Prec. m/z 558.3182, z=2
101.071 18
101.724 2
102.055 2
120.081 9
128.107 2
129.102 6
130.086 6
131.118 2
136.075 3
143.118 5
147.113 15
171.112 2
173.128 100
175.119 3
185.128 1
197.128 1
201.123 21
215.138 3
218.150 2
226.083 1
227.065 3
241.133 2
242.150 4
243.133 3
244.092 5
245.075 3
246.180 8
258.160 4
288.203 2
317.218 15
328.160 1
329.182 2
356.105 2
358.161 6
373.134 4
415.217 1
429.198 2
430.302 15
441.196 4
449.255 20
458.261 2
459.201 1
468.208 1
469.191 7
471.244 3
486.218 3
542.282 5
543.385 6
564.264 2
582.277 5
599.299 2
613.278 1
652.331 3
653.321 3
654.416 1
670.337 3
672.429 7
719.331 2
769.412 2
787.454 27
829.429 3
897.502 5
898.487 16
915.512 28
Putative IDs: {"SLQDEILAVK": "very strong, 99%"}
Chemical formula: C49H86N12O17; Precursor mass error: -1.4 ppm; Precursor neutral mass: 1114.622 Da
Fragment annotation:
101.071 → imm(Q)
102.055 → imm(E)
129.102 → y1-H2O
130.086 → y1-NH3
143.118 → int(AV-CO)
147.113 → y1
171.112 → int(AV)
173.128 → a2
185.128 → int(LA)
201.123 → b2
215.138 → int(EI-CO)
227.065 → int(DE-H2O)
242.150 → int(LQ)
243.133 → int(EI)
244.092 → int(QD)
245.075 → int(DE)
246.180 → y2
317.218 → y3
329.182 → b3
358.161 → int(DEI)
373.134 → int(QDE)
430.302 → y4
449.255 → y8-H2O++
458.261 → y8++
471.244 → int(DEIL)
486.218 → int(LQDE)
543.385 → y5
654.416 → y6-H2O
672.429 → y6
787.454 → y7
897.502 → y8-H2O
898.487 → y8-NH3
915.512 → y8

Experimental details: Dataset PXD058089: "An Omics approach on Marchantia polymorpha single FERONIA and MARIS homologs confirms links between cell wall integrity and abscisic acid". Sample species: Marchantia polymorpha. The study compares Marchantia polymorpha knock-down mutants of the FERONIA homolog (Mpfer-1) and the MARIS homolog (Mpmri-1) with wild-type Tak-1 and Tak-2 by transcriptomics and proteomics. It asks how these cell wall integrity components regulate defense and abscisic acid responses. Sample conditions: run type: fraction series; material: thallus with rhizoids; pooled conditions: Tak-1, Tak-2, Mpfer-1, Mpmri-1; extract: strong cation exchange fractionation; fraction: SCX fraction 5. Protease for the digest: trypsin. The instrument in this experiment was Q Exactive Plus; ions were fragmented by HCD.